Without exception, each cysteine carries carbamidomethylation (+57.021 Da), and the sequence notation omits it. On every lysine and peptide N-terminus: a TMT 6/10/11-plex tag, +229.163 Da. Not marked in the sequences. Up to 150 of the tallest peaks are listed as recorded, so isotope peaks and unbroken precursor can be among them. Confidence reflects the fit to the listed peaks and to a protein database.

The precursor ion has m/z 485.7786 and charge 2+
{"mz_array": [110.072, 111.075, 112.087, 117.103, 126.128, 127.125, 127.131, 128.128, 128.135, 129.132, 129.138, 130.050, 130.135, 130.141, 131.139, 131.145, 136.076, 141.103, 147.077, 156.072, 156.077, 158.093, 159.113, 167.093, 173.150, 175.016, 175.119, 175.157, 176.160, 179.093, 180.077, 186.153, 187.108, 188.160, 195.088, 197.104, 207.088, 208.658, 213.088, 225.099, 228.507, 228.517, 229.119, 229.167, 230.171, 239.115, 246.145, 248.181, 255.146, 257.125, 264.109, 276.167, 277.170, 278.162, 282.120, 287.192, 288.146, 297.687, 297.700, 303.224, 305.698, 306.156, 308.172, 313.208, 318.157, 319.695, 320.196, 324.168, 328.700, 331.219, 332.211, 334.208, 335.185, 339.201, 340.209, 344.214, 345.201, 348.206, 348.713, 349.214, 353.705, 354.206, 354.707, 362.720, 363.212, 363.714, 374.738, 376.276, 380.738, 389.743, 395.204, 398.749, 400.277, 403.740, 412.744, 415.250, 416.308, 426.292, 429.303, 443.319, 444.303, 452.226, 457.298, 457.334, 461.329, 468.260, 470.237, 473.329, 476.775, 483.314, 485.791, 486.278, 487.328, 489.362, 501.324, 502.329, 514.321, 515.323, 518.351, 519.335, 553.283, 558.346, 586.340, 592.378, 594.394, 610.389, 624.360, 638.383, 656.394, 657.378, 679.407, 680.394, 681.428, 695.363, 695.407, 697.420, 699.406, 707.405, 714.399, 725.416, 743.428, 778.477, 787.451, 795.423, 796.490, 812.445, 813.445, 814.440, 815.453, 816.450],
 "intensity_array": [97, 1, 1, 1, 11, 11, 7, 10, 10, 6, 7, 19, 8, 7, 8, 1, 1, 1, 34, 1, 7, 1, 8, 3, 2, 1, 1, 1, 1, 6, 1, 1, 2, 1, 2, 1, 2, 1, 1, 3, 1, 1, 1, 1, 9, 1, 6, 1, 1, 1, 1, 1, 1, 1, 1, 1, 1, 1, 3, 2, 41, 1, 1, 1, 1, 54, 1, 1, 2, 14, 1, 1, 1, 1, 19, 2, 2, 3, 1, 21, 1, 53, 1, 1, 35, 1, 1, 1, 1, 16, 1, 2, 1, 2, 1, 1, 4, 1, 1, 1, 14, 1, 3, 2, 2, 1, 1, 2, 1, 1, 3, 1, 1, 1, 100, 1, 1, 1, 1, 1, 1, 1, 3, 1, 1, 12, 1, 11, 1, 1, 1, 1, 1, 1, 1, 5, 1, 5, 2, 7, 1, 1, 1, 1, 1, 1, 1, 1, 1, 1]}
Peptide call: TIGHSVQ, 95%
Formula: C39[13C]4H72N11[15N]O13
Calculated mass: 969.5446 Da
Error: -2.0 ppm
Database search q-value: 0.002
Protein: Phosphomannomutase (SEC53, P07283)
Measured neutral mass: 969.543 Da
Annotation: 147.077 y(1), 246.145 y(2), 470.237 y(4), 331.219 b(1), 444.303 b(2), 501.324 b(3), 638.383 b(4), 319.695 b(4)²⁺, 725.416 b(5), 363.212 b(5)²⁺, 412.744 b(6)²⁺, 229.119 y(2)-NH3, 452.226 y(4)-H2O, 426.292 b(2)-H2O, 483.314 b(3)-H2O, 707.405 b(5)-H2O, 354.206 b(5)-H2O²⁺, 403.740 b(6)-H2O²⁺, 303.224 a(1), 416.308 a(2), 473.329 a(3), 610.389 a(4), 697.420 a(5), 476.775 precursor-H2O²⁺, 159.113 int. SV-CO, 167.093 int. GH-CO, 187.108 int. SV, 195.088 int. GH, 197.104 int. HS-CO, 207.088 int. HS-H2O, 225.099 int. HS, 264.109 int. GHS-H2O, 282.120 int. GHS, 306.156 int. HSV-H2O, 308.172 int. IGH, 324.168 int. HSV, 395.204 int. IGHS, 110.072 imm H, 230.171 tag ion, 126.128 reporter ion, 127.125 reporter ion, 127.131 reporter ion, 128.128 reporter ion, 128.135 reporter ion, 129.132 reporter ion, 129.138 reporter ion, 130.135 reporter ion, 130.141 reporter ion, 131.139 reporter ion, 131.145 reporter ion, 111.075 imm H 13C, 320.196 b(4)²⁺ 13C, 354.707 b(5)-H2O²⁺ 13C, 363.714 b(5)²⁺ 13C, 502.329 b(3) 13C

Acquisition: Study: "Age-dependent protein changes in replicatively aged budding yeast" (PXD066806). The analysed material came from Saccharomyces cerevisiae. Experimental condition: strain: BY4743 (diploid); material: isolated nuclei. The protease here was trypsin. The instrument in this experiment was Q Exactive.